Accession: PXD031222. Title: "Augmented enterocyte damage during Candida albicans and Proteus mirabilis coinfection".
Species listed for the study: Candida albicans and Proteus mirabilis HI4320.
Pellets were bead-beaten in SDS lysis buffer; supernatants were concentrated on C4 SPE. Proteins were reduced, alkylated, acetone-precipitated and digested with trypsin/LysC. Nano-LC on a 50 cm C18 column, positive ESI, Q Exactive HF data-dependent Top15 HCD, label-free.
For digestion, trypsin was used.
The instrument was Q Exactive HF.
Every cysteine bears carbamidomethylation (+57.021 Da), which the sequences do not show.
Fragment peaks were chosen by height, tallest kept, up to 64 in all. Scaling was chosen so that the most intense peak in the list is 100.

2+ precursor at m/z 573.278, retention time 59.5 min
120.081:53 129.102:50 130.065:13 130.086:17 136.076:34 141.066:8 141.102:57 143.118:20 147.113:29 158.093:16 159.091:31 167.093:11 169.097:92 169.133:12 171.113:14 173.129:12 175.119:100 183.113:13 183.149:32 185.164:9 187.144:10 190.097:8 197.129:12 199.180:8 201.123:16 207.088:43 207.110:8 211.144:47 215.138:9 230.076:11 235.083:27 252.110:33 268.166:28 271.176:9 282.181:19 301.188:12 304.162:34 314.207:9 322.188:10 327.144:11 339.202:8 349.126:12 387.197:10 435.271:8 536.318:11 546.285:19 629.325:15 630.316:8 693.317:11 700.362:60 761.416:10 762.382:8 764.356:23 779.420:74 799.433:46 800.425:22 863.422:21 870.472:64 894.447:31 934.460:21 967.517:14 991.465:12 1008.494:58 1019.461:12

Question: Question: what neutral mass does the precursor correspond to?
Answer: 1144.541 Da, obtained as 2 × (m/z − 1.00728).

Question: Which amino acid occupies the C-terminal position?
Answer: That is arginine (R).

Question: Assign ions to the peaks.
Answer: 175.119 y1 +R | 322.188 y2 +F | 435.271 y3 +I | 536.318 y4 +T | 779.420 y6 +GW | 894.447 y7 +D | 1008.494 y8 +N | 252.110 b2 +HN | 158.093 y1-NH3 | 761.416 y6-H2O | 991.465 y8-NH3 | 235.083 b2-NH3 | 349.126 b3-H2O | 120.081 imm(F) | 159.091 imm(W)

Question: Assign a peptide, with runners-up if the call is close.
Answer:
- HNDGWTIFR (very strong, 99%)

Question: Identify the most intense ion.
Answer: The peak at m/z 175.119 belongs to y1, i.e. the last residue (R), charge 1+.